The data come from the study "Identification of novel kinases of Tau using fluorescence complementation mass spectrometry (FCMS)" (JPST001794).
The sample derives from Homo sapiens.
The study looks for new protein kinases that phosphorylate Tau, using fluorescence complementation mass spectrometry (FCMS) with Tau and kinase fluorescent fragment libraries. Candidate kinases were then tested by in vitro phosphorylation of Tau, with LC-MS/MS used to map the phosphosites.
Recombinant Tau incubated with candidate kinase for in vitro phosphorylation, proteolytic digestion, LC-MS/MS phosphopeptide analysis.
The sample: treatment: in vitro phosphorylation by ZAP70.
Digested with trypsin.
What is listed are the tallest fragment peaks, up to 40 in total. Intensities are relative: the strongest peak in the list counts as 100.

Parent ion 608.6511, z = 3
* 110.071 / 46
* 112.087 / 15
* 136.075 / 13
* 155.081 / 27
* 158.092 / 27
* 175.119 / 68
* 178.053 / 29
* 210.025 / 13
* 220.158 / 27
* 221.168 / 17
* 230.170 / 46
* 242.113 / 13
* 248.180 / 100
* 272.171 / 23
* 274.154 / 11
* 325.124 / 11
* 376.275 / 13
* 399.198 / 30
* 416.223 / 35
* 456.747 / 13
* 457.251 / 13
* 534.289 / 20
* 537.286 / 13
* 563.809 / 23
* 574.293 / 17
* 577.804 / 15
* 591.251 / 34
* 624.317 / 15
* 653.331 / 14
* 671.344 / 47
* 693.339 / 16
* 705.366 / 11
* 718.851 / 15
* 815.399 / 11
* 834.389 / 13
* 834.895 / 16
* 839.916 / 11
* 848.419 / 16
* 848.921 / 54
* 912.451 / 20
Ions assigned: nothing assigned
Sequence: unidentified
Observed mass: 1822.931 Da